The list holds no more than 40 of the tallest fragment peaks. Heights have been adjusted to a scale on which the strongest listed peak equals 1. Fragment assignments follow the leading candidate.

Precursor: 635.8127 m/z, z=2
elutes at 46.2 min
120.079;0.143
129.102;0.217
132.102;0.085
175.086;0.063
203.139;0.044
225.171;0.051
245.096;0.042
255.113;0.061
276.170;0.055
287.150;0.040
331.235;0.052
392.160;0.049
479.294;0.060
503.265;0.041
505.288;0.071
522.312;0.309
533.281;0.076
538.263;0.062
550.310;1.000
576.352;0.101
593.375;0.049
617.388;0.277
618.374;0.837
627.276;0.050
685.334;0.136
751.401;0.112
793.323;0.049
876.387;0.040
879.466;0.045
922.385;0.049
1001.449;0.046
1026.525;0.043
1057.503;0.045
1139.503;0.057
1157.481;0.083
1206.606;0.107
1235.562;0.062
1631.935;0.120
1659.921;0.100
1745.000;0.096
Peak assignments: 132.102 [y1 +L]; 203.139 [y2 +A]; 331.235 [y3 +K]; 751.401 [y7]; 879.466 [y8 +Q]; 1026.525 [y9 +F]; 245.096 [b2 +M[+15.9949]P]; 392.160 [b3 +F]; 793.323 [b7]; 1139.503 [b10 +FKA]; 876.387 [b8-CH4SO]; 922.385 [b8-H2O]; 120.079 [immonium F]
Proposed sequence: M[+15.9949]PFQSGEFKAL
How sure: 99%
Mods: oxidation on M1 | Chemical formula: C58H87N13O17S | Error: +3.5 ppm | Share of listed intensity explained: 16% | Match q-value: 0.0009 | Source protein: DNA-directed RNA polymerase, mitochondrial (POLRMT, O00411) | Residues: 146-156 | Taxon: Homo sapiens | Order not shown by the fragments: M1-P2, S5-E7

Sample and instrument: Sampled organism(s): Homo sapiens. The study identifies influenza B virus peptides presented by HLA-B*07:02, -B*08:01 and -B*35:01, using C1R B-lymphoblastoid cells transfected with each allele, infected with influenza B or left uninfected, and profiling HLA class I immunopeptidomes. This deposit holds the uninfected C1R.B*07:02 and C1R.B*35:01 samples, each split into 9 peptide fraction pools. The sample: strain: C1R.B*07:02; material: B-lymphoblastoid cells; genotype: transfected with HLA-B*07:02; treatment: uninfected; extract: HLA class I peptides immunopurified with W6/32 antibody; fraction: pool 4. No protease was used to prepare these peptides. Mass spectrometer: Q Exactive.